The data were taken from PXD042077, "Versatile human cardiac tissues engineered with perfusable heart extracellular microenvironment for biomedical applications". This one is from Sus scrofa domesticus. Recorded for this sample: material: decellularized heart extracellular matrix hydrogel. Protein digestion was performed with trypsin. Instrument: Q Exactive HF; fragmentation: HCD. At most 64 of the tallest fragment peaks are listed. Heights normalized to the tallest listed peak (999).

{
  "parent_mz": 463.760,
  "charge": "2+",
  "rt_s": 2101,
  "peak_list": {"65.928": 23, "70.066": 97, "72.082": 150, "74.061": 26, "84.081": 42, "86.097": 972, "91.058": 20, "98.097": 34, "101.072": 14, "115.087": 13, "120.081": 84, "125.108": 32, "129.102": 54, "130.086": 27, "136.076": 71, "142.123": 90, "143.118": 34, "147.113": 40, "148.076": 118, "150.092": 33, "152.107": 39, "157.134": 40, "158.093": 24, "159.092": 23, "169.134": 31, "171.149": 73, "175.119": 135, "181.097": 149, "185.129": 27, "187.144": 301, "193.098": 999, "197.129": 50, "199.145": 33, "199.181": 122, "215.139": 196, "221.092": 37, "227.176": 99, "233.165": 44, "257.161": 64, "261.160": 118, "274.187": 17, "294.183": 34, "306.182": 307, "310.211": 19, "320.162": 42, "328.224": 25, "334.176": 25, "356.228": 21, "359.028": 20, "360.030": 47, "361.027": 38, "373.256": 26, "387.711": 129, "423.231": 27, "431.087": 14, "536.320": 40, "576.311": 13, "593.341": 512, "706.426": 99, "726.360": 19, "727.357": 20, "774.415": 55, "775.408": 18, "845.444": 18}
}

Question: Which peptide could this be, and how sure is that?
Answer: (cam)-YIGYVVR [probable, 85%]

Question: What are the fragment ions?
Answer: {"72.082": "imm(V)", "86.097": "imm(L/I)", "136.076": "imm(Y)", "158.093": "y(1)-NH3", "171.149": "int VV-CO", "175.119": "y(1)", "193.098": "a(1)", "199.145": "int VV", "221.092": "b(1)", "257.161": "y(2)-NH3", "274.187": "y(2)", "306.182": "a(2)", "320.162": "int GYV", "334.176": "b(2)", "356.228": "y(3)-NH3", "373.256": "y(3)", "536.320": "y(4)", "576.311": "y(5)-NH3", "593.341": "y(5)", "706.426": "y(6)"}

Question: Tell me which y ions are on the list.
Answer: y1, y2, y3, y4, y5 and y6.

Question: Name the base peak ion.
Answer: m/z 193.098 is labelled a(1), which refers to the first residue (Y), charge 1+, minus CO.

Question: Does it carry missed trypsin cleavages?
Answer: No missed cleavages.

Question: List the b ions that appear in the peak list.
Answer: b1 and b2.